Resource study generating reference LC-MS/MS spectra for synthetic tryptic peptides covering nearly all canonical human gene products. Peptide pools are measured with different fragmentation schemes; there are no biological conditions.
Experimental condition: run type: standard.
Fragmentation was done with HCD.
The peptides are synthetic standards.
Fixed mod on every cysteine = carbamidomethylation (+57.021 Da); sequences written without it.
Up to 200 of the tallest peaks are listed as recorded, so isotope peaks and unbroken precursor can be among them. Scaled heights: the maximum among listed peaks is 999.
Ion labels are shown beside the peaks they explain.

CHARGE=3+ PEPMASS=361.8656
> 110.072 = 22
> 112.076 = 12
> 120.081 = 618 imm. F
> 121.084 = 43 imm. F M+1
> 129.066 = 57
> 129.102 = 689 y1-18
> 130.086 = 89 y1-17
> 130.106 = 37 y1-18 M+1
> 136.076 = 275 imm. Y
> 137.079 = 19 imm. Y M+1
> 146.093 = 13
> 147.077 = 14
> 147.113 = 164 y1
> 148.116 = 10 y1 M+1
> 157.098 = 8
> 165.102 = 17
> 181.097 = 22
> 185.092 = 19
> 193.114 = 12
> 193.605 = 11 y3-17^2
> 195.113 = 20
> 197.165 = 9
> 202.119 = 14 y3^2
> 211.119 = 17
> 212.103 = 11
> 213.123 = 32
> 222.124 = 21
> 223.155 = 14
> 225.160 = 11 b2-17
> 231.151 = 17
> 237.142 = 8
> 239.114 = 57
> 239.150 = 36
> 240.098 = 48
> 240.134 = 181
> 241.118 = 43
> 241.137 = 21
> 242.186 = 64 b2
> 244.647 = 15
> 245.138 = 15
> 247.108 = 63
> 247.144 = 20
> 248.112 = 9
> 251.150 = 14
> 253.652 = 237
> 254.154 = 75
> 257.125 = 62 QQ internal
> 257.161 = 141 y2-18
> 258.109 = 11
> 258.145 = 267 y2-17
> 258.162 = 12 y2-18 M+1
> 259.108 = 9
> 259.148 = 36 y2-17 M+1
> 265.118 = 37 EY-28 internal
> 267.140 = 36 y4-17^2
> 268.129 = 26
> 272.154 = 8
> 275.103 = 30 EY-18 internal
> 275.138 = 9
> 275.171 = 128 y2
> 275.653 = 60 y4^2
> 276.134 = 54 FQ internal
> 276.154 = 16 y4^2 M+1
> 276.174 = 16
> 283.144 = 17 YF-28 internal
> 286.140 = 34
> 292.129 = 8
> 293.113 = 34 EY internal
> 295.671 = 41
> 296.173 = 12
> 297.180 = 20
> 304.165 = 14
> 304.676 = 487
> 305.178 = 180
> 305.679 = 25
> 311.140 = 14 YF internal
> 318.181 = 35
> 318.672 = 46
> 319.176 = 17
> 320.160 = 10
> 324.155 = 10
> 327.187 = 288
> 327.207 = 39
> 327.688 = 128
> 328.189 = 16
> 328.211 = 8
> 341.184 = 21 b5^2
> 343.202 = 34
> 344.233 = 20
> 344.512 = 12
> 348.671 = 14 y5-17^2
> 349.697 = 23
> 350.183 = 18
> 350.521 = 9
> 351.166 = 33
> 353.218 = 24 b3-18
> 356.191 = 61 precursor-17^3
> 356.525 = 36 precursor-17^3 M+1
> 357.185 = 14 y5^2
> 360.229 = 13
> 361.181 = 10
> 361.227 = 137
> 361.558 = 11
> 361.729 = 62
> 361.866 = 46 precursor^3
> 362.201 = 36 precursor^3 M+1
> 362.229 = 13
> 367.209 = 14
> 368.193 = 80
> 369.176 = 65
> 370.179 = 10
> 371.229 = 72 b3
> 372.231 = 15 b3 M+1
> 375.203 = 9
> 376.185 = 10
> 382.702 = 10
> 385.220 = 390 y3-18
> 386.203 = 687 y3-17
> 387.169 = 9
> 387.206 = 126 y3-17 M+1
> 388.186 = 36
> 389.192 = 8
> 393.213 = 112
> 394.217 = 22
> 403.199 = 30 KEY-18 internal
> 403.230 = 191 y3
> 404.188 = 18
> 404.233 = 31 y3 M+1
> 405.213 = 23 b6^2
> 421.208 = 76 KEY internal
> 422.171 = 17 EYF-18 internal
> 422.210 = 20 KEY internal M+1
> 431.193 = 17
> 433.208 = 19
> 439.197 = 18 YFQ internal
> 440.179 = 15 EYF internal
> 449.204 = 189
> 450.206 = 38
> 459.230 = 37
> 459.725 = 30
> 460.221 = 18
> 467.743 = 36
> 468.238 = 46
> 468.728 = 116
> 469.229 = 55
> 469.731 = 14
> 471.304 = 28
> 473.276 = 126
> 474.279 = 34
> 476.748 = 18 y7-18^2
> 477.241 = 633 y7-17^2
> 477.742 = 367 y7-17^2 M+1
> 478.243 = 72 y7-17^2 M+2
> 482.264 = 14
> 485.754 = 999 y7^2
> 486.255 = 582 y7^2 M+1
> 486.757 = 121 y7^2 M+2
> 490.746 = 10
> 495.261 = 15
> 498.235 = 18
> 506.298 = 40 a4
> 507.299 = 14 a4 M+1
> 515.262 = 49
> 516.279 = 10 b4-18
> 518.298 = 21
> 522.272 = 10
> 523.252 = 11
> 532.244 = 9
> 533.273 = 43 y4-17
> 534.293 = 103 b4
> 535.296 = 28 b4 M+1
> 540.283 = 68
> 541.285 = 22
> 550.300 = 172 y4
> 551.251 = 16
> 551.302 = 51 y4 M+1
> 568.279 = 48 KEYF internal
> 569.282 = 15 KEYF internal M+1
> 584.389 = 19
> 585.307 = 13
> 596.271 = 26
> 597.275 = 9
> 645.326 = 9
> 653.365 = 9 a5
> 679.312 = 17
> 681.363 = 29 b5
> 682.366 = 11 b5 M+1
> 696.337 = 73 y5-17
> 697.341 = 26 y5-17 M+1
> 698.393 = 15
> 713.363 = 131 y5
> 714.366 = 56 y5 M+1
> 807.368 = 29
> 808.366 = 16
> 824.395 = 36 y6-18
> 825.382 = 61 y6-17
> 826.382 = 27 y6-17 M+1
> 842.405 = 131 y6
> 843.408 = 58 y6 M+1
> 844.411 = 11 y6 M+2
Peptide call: IKEYFQQK
Est. probability: 99%
Lower-ranked matches: none in contention
Theoretical neutral mass: 1082.5760 Da
Precursor mass error: -1.0 ppm
Share of listed intensity explained: 66%
Precursor neutral mass: 1082.575 Da